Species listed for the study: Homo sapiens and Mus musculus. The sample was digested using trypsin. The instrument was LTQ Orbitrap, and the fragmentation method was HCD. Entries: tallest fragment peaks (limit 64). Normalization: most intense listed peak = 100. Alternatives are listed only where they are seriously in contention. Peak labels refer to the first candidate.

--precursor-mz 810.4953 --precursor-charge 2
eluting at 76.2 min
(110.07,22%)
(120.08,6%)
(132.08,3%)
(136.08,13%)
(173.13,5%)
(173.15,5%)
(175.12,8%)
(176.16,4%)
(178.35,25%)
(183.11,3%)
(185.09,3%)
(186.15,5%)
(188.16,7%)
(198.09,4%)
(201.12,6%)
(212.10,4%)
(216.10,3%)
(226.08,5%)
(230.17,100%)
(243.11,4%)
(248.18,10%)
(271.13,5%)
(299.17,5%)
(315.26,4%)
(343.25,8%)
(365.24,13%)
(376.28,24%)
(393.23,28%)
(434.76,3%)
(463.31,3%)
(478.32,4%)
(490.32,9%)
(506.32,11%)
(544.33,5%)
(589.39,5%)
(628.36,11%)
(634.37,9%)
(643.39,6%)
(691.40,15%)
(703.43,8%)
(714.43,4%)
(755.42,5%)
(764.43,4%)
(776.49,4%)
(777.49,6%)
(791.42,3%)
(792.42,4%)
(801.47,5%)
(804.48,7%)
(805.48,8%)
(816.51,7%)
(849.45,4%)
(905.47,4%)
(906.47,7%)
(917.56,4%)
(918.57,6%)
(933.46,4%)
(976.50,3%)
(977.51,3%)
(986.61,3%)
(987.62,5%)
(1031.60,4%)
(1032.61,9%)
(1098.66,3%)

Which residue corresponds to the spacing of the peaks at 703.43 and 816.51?
The separation is 113.08, consistent with leucine or isoleucine (L/I) at residue mass 113.08.

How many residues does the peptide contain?
Length: 10 residues.

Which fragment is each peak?
  376.28 y1
  490.32 y2
  589.39 y3
  703.43 y4
  816.51 y5
  986.61 y7
  393.23 b1
  506.32 b2
  634.37 b3
  691.40 b4
  804.48 b5
  917.56 b6
  1031.60 b7
  365.24 a1
  478.32 a2
  776.49 a5
  299.17 int IQG
  136.08 imm Y
  230.17 cleaved tag

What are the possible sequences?
  [TMT6plex]-YIQGILNVNK[TMT6plex] (99%)

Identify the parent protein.
DIS3-like exonuclease 1 (DIS3L, Q8TF46, Homo sapiens), residues 243 to 252; the same sequence is also encoded elsewhere (other genes: 1).

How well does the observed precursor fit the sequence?
Using the theoretical m/z of 810.4979, one obtains an error of -3.2 ppm.